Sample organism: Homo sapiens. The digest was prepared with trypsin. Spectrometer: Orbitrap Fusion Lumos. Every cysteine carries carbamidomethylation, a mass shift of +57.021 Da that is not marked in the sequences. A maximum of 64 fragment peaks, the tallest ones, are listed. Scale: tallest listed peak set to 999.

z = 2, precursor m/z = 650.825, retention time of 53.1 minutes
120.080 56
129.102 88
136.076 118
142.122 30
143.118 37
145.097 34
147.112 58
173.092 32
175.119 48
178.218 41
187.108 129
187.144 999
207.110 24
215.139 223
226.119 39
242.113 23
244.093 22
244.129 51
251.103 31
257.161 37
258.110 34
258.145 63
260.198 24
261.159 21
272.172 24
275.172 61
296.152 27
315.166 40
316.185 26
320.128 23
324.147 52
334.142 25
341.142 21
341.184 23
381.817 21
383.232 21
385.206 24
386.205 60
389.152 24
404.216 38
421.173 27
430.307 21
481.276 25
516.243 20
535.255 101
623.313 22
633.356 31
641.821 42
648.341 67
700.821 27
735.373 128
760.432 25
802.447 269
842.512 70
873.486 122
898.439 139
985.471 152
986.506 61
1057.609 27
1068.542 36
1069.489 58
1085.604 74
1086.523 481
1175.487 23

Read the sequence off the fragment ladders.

A precursor at m/z 650.825 with charge 2+ means a neutral mass of 1299.635 Da.

Reading from the C-terminal end, the y series starts at water plus a proton (19.018):
y1 147.112: +128.094 = K
y2 275.172: +128.060 = Q
y3 404.216: +129.044 = E
y4 535.255: +131.039 = M
y5 648.341: +113.086 = L/I
y6 735.373: +87.032 = S
y7 898.439: +163.066 = Y
y8 985.471: +87.032 = S
y9 1086.523: +101.052 = T
What is left from the last y ion to MH+: 214.12 = maybe L/I + T; order not shown

With a proton (1.007) as the starting point, the b ladder from the N-terminus reads:
b2 215.139: +214.132 = maybe L/I + T; order not shown
b3 316.185: +101.046 = T

Together the steps give [214.132]TSYSLMEQK, with each open stretch written as its mass. Any L could be I.

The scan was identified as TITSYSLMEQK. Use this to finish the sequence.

214.132 Da is TI, whose residues add up to 214.132.
Its calculated mass is 1299.638 Da, and the precursor gives 1299.635.

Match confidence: secure
Labelled peaks:
y1-H2O: 129.10
imm. Y: 136.08
y1: 147.11
a2: 187.14
b2: 215.14
int(SY): 251.10
y2-H2O: 257.16
int(EQ): 258.11
y2-NH3: 258.15
y2: 275.17
b3: 316.19
b4-H2O: 385.21
y3-H2O: 386.21
int(MEQ): 389.15
y3: 404.22
y4: 535.26
precursor-H2O^2: 641.82
y5: 648.34
y6: 735.37
y7: 898.44
y8: 985.47
y9-NH3: 1069.49
y9: 1086.52